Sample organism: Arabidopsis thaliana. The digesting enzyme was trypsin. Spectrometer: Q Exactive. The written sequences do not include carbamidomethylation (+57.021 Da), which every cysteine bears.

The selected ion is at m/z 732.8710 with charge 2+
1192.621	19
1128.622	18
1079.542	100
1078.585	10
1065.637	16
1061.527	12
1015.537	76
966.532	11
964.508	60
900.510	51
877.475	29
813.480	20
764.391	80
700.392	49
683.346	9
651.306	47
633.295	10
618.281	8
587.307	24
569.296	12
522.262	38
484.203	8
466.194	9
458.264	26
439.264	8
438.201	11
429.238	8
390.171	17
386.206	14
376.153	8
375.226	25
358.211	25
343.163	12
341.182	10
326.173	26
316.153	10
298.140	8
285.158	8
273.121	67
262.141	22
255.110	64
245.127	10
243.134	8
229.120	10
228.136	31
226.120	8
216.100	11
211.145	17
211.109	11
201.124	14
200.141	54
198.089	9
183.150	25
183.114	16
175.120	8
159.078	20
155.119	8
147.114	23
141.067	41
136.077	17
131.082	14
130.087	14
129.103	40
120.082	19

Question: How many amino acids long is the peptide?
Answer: Number of residues: 13.

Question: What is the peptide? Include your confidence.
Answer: GTNLDSILEM(ox)LDK - high, 99%

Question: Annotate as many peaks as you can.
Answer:
y1 147.11
y2 262.14
y3 375.23
y4 522.26
y5 651.31
y6 764.39
y7 877.48
y8 964.51
y9 1079.54
y10 1192.62
b2 159.08
b3 273.12
b4 386.21
y1-H2O 129.10
y1-NH3 130.09
y4-CH4SO 458.26
y5-CH4SO 587.31
y5-H2O 633.30
y6-CH4SO 700.39
y7-CH4SO 813.48
y8-CH4SO 900.51
y9-CH4SO 1015.54
y9-H2O 1061.53
y10-CH4SO 1128.62
b2-H2O 141.07
b3-H2O 255.11
b5-NH3 484.20
b7-H2O 683.35
a2 131.08
a3 245.13
a4 358.21
internal SI-H2O 183.11
internal TN-H2O 198.09
internal NL-CO 200.14
internal SI 201.12
internal TN 216.10
internal NL 228.14
internal LD 229.12
internal LE 243.13
internal LDS-H2O 298.14
internal LDS 316.15
internal NLD 343.16
internal M(ox)LD 376.15
internal LEM(ox) 390.17
internal LDSI 429.24